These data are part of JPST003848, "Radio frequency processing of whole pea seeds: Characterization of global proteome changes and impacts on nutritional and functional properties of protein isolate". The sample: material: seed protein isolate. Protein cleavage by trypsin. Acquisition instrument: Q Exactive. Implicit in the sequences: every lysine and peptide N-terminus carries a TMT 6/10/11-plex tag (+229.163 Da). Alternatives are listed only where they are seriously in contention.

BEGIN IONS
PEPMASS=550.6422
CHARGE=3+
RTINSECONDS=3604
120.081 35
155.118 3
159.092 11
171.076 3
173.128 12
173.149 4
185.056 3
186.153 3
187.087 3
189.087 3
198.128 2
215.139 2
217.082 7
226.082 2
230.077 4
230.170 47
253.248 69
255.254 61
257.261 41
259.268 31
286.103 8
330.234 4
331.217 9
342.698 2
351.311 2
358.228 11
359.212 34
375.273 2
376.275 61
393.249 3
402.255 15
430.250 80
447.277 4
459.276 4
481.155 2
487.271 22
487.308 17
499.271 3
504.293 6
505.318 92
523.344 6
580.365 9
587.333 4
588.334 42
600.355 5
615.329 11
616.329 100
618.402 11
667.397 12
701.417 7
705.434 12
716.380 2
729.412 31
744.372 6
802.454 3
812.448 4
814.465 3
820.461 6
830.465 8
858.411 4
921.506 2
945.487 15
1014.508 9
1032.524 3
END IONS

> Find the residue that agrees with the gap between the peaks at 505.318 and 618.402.
Observed difference: 113.084. Matching residue: leucine or isoleucine (L/I). Residue mass: 113.084.

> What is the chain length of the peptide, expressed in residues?
Residue count: 10.

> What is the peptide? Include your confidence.
EAWLTDSIEK - near certain

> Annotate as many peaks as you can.
159.092 → imm(W)
189.087 → internal TD-28
215.139 → internal LT
217.082 → internal TD
230.170 → cleaved tag
331.217 → a1
359.212 → b1
376.275 → y1
402.255 → a2
430.250 → b2
487.308 → y2-18
505.318 → y2
588.334 → a3
616.329 → b3
618.402 → y3
701.417 → a4
705.434 → y4
729.412 → b4
802.454 → y5-18
812.448 → b5-18
820.461 → y5
830.465 → b5
921.506 → y6
945.487 → b6
1014.508 → b7-18
1032.524 → b7

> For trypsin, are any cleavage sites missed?
Missed sites: 0.

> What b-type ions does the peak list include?
b1, b2, b3, b4, b5, b6 and b7.